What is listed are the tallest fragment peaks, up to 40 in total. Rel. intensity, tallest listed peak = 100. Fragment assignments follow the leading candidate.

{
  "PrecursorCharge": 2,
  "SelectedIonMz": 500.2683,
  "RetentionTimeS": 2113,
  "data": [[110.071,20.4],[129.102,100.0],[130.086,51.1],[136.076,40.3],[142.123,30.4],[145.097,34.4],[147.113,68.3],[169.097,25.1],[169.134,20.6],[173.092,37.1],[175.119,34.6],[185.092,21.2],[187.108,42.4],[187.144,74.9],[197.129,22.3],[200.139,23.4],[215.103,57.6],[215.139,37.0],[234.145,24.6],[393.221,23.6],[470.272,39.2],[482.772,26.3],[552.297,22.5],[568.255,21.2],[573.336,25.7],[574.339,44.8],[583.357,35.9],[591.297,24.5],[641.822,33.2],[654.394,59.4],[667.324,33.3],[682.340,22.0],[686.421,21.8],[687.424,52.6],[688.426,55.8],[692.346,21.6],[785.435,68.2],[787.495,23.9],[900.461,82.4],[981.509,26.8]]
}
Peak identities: Imm-H 110.071, y1-H2O 129.102, y1-NH3 130.086, y1 147.113, a2 187.108, b2 215.103, y2 234.145, y7^2+ 393.221, y4 470.272, y5 583.357, y6 654.394, b6 667.324, y7 785.435, y8 900.461
Sequence: VDMALHVSK
Probability: 99%
Next best: none
Theoretical neutral mass: 998.5219 Da
Intensity explained: 46%
Bonds covered: 8 of 8
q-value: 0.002
Protein's organism: Sulfurospirillum multivorans
Precursor neutral mass: 998.522 Da
Order taken from the database: none

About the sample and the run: Species in the dataset: Sulfurospirillum multivorans and Sulfurospirillum cavolei NBRC 109482. Proteomics of Sulfurospirillum multivorans and Sulfurospirillum cavolei to study fermentative hydrogen production. Cells were grown on pyruvate alone (fermentation) or pyruvate with fumarate as electron acceptor (respiration), and their proteomes were compared to identify the hydrogenase and enzymes involved in fermentation. Sample conditions: material: cells; extract: crude extract, short SDS gel cleanup. Proteins were digested with trypsin. Spectra were acquired by HCD fragmentation; the instrument was Orbitrap Fusion.